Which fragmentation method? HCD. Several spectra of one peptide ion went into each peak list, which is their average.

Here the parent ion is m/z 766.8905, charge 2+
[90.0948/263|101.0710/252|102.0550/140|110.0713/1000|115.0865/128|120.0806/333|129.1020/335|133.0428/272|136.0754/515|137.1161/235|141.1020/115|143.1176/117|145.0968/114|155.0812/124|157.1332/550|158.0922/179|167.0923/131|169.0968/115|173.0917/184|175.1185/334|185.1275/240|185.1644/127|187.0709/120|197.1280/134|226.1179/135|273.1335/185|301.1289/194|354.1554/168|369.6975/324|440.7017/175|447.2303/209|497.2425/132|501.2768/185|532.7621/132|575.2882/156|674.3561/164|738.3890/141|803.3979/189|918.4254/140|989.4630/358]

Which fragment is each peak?
101.0710 -> imm Q | 102.0550 -> imm E | 143.1176 -> a2 | 158.0922 -> y1-NH3 | 175.1185 -> y1 | 447.2303 -> y5 | 575.2882 -> y6 | 674.3561 -> y7 | 803.3979 -> y8 | 918.4254 -> y9 | 989.4630 -> y10

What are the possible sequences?
GIM(+15.99)LIADEVQSGAGR, 99%

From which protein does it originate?
4-aminobutyrate aminotransferase GabT (gabT, P22256), residues 233 to 247.

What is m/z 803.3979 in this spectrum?
m/z 803.3979 is y8: the last 8 residues (EVQSGAGR), charge 1+.

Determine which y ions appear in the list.
y1, y5, y6, y7, y8, y9 and y10.